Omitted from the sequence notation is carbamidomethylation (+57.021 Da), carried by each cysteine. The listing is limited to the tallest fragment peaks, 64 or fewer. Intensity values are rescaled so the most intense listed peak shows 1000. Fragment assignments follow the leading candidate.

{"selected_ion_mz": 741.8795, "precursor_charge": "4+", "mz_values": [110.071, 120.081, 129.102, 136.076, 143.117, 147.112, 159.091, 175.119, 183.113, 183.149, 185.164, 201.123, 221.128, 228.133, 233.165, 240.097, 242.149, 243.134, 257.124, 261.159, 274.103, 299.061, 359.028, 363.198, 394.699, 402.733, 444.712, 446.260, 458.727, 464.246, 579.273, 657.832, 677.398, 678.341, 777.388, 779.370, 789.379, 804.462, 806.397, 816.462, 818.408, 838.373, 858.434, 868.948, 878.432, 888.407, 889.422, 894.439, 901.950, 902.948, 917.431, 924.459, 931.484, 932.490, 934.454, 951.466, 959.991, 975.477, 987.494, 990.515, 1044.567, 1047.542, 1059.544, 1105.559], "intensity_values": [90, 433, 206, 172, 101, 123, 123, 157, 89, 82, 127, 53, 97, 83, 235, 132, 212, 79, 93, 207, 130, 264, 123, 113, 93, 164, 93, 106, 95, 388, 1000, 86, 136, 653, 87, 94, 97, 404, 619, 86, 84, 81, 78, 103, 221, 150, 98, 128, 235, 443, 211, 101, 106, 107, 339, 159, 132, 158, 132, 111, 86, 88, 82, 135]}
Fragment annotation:
175.119  y1
363.198  y3
464.246  y4
579.273  y5
678.341  y6
806.397  y7
934.454  y8
1047.542  y9
868.948  y14^2+
261.159  b2
987.494  b8
902.948  b14^2+
789.379  y7-NH3
394.699  y7-H2O^2+
917.431  y8-NH3
458.727  y8-H2O^2+
924.459  y15-NH3^2+
894.439  b14-NH3^2+
233.165  a2
228.133  internal QV
242.149  internal LQ
243.134  internal LE
257.124  internal QQ
120.081  F immonium
159.091  W immonium
Peptide call: FLEQQNQVLQTKW[+31.9898]ELLQQVDTSTR
Estimated confidence: 85%
Modifications: dioxidation on W13 | Calculated mass: 2963.4989 Da | Precursor error: -3.4 ppm | Intensity explained: 55% | Bonds covered: 12 of 23 | Protein match: Keratin, type II cytoskeletal 1 (KRT1, P04264) | Protein positions: 200-223 | Precursor neutral mass: 2963.489 Da

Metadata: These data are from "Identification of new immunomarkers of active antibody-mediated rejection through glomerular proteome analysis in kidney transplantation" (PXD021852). Taxonomy: Homo sapiens. Proteolysis: trypsin. The experiment used Orbitrap Fusion Lumos as its mass spectrometer.